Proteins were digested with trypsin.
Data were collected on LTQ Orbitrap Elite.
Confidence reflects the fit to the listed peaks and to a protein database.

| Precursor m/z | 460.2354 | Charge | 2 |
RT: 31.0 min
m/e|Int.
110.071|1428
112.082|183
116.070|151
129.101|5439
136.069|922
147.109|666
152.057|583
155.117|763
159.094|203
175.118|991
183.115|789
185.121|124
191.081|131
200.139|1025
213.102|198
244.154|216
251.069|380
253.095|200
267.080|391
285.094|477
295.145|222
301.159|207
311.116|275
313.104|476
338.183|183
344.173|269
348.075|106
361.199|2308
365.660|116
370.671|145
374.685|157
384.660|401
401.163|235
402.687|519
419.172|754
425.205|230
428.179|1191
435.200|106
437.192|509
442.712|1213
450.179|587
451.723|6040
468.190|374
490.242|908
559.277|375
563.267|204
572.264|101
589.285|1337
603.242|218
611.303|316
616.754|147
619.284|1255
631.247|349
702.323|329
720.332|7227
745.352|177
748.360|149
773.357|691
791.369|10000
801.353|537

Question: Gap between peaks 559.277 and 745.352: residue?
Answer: The gap comes to 186.075. The residue that fits is tryptophan (W), residue mass 186.079.

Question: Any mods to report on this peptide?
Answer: No, nothing to report.

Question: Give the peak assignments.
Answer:
175.118 → y1+ +R
361.199 → y2+ +W
490.242 → y3+ +E
619.284 → y4+ +E
720.332 → y5+ +T
791.369 → y6+ +A
200.139 → b2+ +KA
559.277 → b5+ +TEE
745.352 → b6+ +W
344.173 → y2-NH3+
702.323 → y5-H2O+
773.357 → y6-H2O+
183.115 → b2-NH3+
451.723 → p-NH3++
159.094 → immonium W

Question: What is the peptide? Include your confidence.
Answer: KATEEWR
Probability correct: 99%